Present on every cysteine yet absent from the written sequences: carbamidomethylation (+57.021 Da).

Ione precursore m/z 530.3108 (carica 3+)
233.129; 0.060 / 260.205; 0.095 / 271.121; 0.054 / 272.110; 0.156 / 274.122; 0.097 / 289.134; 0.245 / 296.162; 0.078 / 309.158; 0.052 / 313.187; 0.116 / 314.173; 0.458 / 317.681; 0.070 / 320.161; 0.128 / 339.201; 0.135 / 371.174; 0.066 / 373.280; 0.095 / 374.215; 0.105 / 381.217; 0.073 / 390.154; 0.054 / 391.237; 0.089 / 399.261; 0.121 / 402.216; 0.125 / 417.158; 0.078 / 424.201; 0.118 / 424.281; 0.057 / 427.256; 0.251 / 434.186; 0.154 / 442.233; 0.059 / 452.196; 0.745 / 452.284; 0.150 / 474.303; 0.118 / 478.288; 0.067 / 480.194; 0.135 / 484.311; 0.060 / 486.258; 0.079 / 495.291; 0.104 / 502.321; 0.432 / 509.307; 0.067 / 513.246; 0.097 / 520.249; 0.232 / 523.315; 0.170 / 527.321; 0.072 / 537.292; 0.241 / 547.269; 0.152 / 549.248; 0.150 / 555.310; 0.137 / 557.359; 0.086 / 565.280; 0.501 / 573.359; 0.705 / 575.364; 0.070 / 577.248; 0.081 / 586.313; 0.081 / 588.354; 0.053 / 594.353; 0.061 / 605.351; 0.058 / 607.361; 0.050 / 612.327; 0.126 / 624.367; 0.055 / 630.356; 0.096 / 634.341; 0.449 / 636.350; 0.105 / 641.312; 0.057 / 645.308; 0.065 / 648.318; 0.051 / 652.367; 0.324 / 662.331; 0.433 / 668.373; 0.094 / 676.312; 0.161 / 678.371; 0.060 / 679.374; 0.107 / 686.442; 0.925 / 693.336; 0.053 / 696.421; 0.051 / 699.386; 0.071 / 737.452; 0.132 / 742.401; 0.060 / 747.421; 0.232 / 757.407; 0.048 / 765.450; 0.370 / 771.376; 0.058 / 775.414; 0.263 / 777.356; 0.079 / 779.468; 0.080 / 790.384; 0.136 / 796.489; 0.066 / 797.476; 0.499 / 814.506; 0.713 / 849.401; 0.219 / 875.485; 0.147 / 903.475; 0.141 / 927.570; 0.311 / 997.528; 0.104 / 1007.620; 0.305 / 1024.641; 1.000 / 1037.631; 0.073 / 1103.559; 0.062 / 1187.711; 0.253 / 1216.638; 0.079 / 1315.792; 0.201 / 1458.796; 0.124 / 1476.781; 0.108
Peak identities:
274.122,b2
289.134,int(CK)
296.162,int(LAE-18)
313.187,int(QLA)
314.173,int(LAE)
339.201,int(PLQ)
373.280,y3
402.216,b3
427.256,int(LAEL)
452.196,int(CKY)
452.284,int(PLQL)
484.311,y4-18
502.321,y4
547.269,b4-18
549.248,int(CKYP)
565.280,b4
573.359,y5
594.353,y10^2
634.341,a5
645.308,b5-17
652.367,int(PLQLAE)
662.331,b5
686.442,y6
747.421,a6
757.407,b6-18
775.414,b6
796.489,y7-18
797.476,y7-17
814.506,y7
903.475,b7
1007.620,y9-17
1024.641,y9
1187.711,y10
1216.638,b10
1315.792,y11
1458.796,y12-17
Likeliest peptide: ICKYPLQLAELLK (0.99)
Precursor error: +3.0 ppm
Cleavages seen: 9 of 12
Stretches of unproven order: I1-C2, L11-K13

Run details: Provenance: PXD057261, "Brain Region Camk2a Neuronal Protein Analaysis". Source organism: Mus musculus. Conditions of this sample: extract: BONCAT-labelled protein enrichment (DBCO beads). The proteins had been digested by trypsin. Spectra were acquired on timsTOF Pro.